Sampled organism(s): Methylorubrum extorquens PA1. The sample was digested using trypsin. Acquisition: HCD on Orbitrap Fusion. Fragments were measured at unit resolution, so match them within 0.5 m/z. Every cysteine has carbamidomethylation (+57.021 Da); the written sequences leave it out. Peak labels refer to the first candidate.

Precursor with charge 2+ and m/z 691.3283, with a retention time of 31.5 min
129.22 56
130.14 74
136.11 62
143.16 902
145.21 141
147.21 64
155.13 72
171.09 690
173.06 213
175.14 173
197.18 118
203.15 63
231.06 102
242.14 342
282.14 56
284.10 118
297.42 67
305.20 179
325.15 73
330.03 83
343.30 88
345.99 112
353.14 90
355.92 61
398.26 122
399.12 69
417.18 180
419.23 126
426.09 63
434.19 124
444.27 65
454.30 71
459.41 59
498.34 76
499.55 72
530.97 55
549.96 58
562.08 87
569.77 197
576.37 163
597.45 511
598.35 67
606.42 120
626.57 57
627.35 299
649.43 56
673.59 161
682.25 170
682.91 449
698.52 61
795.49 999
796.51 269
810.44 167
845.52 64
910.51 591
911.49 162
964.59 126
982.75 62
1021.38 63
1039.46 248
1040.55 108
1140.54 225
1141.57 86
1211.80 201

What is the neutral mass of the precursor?
Neutral mass: 1380.642 Da; formula: (m/z − 1.00728) × 2.

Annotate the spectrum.
y1 at 147.21, y3 at 305.20, y4 at 434.19, y5 at 597.45, y7 at 795.49, y7^2 at 398.26, y8 at 910.51, y9 at 1039.46, y10 at 1140.54, y11^2 at 606.42, b2 at 171.09, b3 at 242.14, b4 at 343.30, y1-H2O at 129.22, y1-NH3 at 130.14, y4-NH3 at 417.18, y9-H2O at 1021.38, b4-H2O at 325.15, b5-H2O at 454.30, a2 at 143.16, a5 at 444.27, parent-H2O^2 at 682.25, Y immonium at 136.11, y5 isotope at 598.35, y7 isotope at 796.51, y8 isotope at 911.49, y9 isotope at 1040.55, y10 isotope at 1141.57

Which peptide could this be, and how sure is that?
- GIATEDPTYESAK, probability 0.99

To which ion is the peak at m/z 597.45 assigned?
m/z: 597.45 | Ion: y5 | Description: the last 5 residues (YESAK), charge 1+